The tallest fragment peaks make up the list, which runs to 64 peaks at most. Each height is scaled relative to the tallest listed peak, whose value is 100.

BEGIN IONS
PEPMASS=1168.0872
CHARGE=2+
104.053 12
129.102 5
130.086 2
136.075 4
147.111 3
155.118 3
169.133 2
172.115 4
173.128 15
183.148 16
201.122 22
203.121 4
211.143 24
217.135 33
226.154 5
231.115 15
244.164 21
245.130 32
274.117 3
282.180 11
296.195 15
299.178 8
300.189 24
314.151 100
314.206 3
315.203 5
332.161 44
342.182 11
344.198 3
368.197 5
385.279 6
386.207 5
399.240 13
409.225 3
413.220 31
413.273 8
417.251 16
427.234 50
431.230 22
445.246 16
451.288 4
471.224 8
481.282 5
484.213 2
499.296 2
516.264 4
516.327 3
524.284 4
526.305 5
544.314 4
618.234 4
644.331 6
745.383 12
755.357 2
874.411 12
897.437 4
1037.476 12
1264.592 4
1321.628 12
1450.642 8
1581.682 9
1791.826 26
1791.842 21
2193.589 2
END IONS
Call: MLSIVPLMEGGGLYETGAGGSAPK
Confidence in the match: high
Modified residues: none
Molecular formula: C102H167N25O33S2
Calculated monoisotopic mass: 2334.1600 Da
Error: -0.0 ppm
Bonds covered: 15 of 23
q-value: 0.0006
Order taken from the database: M1-L2, P6-L7, M8-E9, G11-L13, G17-A18, G19-S21
Peak labels:
b3-H2O 314.151
b4-H2O 427.234
b3 332.161
a2 217.135
b2 245.130
int PL 211.143
int SIV 300.189
int LS 201.122
y2 244.164
y19 1791.842
b4 445.246
a4 417.251
int PL-CO 183.148
int LS-CO 173.128
int LSI-H2O 296.195
y11 1037.476
y9 745.383
y10 874.411
y15 1321.628
immonium M 104.053
int PLM 342.182
int SIV-H2O 282.180
y17 1581.682
int PLME 471.224
int LSIV 413.273
y8 644.331
b5-H2O 526.305
y1-H2O 129.102
y3 315.203
y2-H2O 226.154
b5 544.314
immonium Y 136.075
y14 1264.592
y6 516.264
y1 147.111
int LSI 314.206
y1-NH3 130.086

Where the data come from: The protease used was trypsin. Acquired on Q Exactive. The peak lists were processed by MaxQuant, which moves fragments of known charge to their 1+ m/z.